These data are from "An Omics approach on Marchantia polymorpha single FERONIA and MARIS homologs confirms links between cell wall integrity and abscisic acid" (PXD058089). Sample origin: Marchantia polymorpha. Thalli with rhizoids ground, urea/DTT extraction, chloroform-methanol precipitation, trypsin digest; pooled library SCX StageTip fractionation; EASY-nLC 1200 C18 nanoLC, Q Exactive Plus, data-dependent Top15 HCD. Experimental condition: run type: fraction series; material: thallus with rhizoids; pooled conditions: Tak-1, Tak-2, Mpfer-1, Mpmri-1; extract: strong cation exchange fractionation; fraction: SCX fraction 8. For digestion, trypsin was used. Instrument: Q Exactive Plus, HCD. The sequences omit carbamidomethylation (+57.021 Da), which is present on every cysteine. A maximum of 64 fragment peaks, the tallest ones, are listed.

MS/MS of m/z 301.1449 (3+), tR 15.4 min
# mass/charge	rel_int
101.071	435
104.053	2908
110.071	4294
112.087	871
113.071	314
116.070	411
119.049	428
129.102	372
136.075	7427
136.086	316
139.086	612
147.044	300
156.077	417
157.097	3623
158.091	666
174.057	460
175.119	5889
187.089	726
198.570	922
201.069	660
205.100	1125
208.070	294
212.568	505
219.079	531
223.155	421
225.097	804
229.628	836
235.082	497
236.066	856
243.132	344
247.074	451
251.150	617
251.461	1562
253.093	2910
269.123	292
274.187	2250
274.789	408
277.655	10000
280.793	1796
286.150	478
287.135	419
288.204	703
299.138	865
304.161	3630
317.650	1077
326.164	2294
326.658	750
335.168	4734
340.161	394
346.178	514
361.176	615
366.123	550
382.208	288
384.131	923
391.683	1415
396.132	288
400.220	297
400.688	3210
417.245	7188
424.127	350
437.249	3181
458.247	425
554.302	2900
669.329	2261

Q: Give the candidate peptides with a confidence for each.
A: TMDHLER [0.99]

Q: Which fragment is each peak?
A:
277.655 → y4++
417.245 → y3
175.119 → y1
335.168 → y5++
110.071 → H immonium
304.161 → y2
400.688 → y6++
253.093 → internal DH
104.053 → M immonium
554.302 → y4
326.164 → y5-H2O++
669.329 → y5
391.683 → y6-H2O++
205.100 → a2
384.131 → internal MDH
112.087 → R-NH3 immonium
225.097 → internal DH-CO
326.658 → y5-NH3++
158.091 → y1-NH3
251.150 → internal HL
219.079 → internal MD-CO
286.150 → y2-H2O
247.074 → internal MD
223.155 → internal HL-CO
287.135 → y2-NH3
243.132 → internal LE
400.220 → y3-NH3